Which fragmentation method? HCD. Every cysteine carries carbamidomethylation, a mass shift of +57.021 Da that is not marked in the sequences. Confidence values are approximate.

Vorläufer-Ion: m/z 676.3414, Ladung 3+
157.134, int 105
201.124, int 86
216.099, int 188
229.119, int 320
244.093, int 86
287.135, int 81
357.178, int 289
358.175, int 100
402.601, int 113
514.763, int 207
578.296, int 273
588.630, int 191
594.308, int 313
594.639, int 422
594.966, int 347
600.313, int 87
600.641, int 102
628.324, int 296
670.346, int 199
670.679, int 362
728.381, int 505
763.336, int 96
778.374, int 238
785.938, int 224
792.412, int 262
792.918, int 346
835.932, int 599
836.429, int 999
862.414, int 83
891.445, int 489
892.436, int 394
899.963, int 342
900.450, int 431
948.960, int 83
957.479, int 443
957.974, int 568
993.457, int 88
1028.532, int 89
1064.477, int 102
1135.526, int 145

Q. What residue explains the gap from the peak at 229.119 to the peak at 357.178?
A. Measured gap 128.059 versus residue mass 128.059: a match to glutamine (Q).

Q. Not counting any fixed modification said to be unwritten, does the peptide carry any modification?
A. Modifications to report: none.

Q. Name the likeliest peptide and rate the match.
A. IDQSQSLNIHIAEPNYGK
Assignment confidence: strong, 90%
Not ruled out: none

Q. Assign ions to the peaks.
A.
201.124	a2
216.099	int QS
229.119	b2
244.093	int DQ
357.178	b3
514.763	y9(2+)
578.296	y5
600.313	y16(3+)
628.324	y11(2+)
670.346	precursor-H2O(3+)
670.679	precursor-NH3(3+)
728.381	y13(2+)
778.374	y7
792.412	y14(2+)
792.918	y14(2+) iso1
835.932	y15(2+)
836.429	y15(2+) iso1
891.445	y8
899.963	y16(2+)
948.960	y17-NH3(2+)
957.479	y17(2+)
957.974	y17(2+) iso1
1028.532	y9